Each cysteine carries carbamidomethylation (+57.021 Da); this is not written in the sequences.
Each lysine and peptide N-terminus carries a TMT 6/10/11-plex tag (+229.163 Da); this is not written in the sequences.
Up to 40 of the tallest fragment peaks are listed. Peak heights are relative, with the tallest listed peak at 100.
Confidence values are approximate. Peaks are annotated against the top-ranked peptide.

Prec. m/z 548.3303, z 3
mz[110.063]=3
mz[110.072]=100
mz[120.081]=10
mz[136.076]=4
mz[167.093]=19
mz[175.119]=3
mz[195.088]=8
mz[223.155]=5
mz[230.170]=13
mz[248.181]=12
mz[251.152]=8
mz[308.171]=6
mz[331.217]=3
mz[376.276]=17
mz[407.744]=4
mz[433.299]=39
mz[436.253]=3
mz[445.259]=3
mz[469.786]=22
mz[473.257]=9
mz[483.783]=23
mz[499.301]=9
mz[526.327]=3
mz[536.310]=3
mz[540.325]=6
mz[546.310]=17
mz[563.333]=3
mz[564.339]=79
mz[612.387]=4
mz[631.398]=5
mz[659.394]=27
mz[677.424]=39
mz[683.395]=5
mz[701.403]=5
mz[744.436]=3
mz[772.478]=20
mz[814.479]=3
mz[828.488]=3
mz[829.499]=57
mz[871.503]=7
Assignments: 110.072: imm. H | 167.093: int. GH-CO | 195.088: int. GH | 223.155: int. HL-CO | 230.170: whole tag | 251.152: int. HL | 308.171: int. LGH | 331.217: b1 | 376.276: y1 | 407.744: y5^2 | 433.299: y2 | 436.253: y6^2 | 445.259: b2 | 483.783: b7^2 | 540.325: b8^2 | 546.310: b3 | 564.339: y3 | 631.398: a4 | 659.394: b4 | 677.424: y4 | 772.478: b5 | 814.479: y5 | 829.499: b6 | 871.503: y6
Best candidate: TNTLLGHLMGK - confident
PTMs: only the fixed ones
Elemental formula: C67[13C]8H129N17[15N]2O19S
Share of listed intensity explained: 84%
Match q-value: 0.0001
Stretches of unproven order: none

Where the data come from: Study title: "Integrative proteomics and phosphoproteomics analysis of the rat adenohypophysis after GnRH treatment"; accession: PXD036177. organism=Rattus norvegicus. Recorded for this sample: material: adenohypophysis; multiplexed conditions: negative control and GnRH (gonadorelin) treated. Digest: trypsin. Instrument = Q Exactive HF; fragmentation = HCD.